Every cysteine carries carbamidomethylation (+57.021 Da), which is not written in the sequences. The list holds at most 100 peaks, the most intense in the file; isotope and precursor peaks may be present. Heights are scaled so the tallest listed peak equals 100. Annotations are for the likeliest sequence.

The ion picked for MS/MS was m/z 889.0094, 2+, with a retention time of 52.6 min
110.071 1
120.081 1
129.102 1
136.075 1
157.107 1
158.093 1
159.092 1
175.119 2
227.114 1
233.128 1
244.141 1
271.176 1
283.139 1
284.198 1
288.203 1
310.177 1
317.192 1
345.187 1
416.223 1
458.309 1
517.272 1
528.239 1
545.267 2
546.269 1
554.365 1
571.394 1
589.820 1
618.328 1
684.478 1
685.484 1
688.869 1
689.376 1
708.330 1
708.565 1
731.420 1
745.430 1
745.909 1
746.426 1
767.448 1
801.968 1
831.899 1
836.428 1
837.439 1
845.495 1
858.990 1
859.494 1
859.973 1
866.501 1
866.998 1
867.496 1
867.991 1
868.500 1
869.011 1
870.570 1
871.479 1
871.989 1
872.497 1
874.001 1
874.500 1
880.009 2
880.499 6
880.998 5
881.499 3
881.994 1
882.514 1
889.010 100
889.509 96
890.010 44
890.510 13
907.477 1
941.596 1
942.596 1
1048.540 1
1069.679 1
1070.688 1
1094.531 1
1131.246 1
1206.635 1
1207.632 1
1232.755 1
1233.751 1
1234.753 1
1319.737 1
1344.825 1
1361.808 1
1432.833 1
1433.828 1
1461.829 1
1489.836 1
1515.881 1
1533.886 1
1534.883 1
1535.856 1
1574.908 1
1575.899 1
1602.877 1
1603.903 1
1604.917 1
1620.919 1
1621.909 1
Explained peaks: y1 +R (175.12) | y2 +L (288.20) | y4 +GL (458.31) | y5 +L (571.39) | y6 +L (684.48) | y7 +W (870.57) | y8 +A (941.60) | y9 +K (1069.68) | y10 +Y (1232.76) | y11 +E (1361.81) | y12 +A (1432.83) | y13 +T (1533.89) | y13++ (767.45) | y14++ +R (845.50) | b2 +SR (244.14) | b3 +T (345.19) | b4 +A (416.22) | b5 +E (545.27) | b6 +Y (708.33) | b7 +K (836.43) | b8 +A (907.48) | b10 +WL (1206.64) | b11 +L (1319.74) | b12++ +G (688.87) | b13 +L (1489.84) | b14 +L (1602.88) | b14++ (801.97) | y1-H2O (157.11) | y1-NH3 (158.09) | y2-NH3 (271.18) | y5-NH3 (554.37) | y13-H2O (1515.88) | b2-NH3 (227.11) | b5-NH3 (528.24) | a3 (317.19) | a5 (517.27) | a13 (1461.83) | a14 (1574.91) | precursor-H2O++ (880.01) | precursor-NH3++ (880.50) | precursor++ (889.01) | int LLG (284.20) | imm(Y) (136.08) | imm(W) (159.09) | b5 isotope (546.27) | y6 isotope (685.48) | b12++ isotope (689.38) | b7 isotope (837.44) | precursor-NH3++ isotope (881.00) | precursor-NH3++ 2nd isotope (881.50) | precursor-NH3++ 3rd isotope (881.99) | precursor++ isotope (889.51) | precursor++ 2nd isotope (890.01) | precursor++ 3rd isotope (890.51) | y8 isotope (942.60) | y9 isotope (1070.69) | b10 isotope (1207.63) | y10 isotope (1233.75) | y10 2nd isotope (1234.75) | y12 isotope (1433.83) | y13 isotope (1534.88) | a14 isotope (1575.90)
Suggested sequence: SRTAEYKAWLLGLLR [firm]
Elemental formula: C82H133N23O21; Calculated mass: 1776.0046 Da; Precursor mass error: -0.2 ppm; Share of listed intensity explained: 96%; Bonds covered: 14 of 14; Organism: Homo sapiens; Neutral mass: 1776.004 Da; Residues whose order the peaks leave open: none

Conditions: Sample source (organism): Homo sapiens. Protease for the digest: trypsin. MS2 fragmentation method: HCD.